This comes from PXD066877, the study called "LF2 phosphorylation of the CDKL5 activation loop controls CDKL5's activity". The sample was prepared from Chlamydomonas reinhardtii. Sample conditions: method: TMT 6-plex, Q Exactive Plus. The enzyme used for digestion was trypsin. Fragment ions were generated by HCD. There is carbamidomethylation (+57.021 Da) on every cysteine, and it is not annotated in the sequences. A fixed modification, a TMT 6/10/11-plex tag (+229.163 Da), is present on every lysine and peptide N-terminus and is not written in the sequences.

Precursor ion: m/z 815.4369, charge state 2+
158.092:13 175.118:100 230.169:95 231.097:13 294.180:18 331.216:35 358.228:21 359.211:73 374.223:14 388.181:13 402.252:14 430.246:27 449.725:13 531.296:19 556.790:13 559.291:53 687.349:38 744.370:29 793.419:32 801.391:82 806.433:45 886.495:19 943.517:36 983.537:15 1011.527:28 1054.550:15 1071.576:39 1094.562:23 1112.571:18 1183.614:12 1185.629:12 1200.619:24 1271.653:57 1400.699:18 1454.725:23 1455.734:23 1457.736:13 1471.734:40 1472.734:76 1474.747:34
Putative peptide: EAEQGGPLTITER
Confidence in the match: 99%
Other possibilities: none found
Modifications: only the fixed ones
Formula: C66[13C]4H117N18[15N]O25
Calculated monoisotopic mass: 1628.8573 Da
Intensity explained: 72%
Cleavages seen: 9 of 12
Protein's organism: Chlamydomonas reinhardtii
Precursor neutral mass: 1628.859 Da
Matched peaks:
158.092 13 y1-NH3
175.118 100 y1
230.169 95 whole tag
231.097 13 internal TE
294.180 18 n/a
331.216 35 a1
358.228 21 n/a
359.211 73 b1
374.223 14 n/a
388.181 13 y3-NH3
402.252 14 a2
430.246 27 b2
449.725 13 n/a
531.296 19 a3
556.790 13 n/a
559.291 53 b3
687.349 38 b4
744.370 29 b5
793.419 32 n/a
801.391 82 b6
806.433 45 precursor-H2O(2+)
886.495 19 y8
943.517 36 y9
983.537 15 a8
1011.527 28 b8
1054.550 15 y10-NH3
1071.576 39 y10
1094.562 23 b9-H2O
1112.571 18 b9
1183.614 12 n/a
1185.629 12 n/a
1200.619 24 y11
1271.653 57 y12
1400.699 18 n/a
1454.725 23 n/a
1455.734 23 n/a
1457.736 13 n/a
1471.734 40 n/a
1472.734 76 n/a
1474.747 34 n/a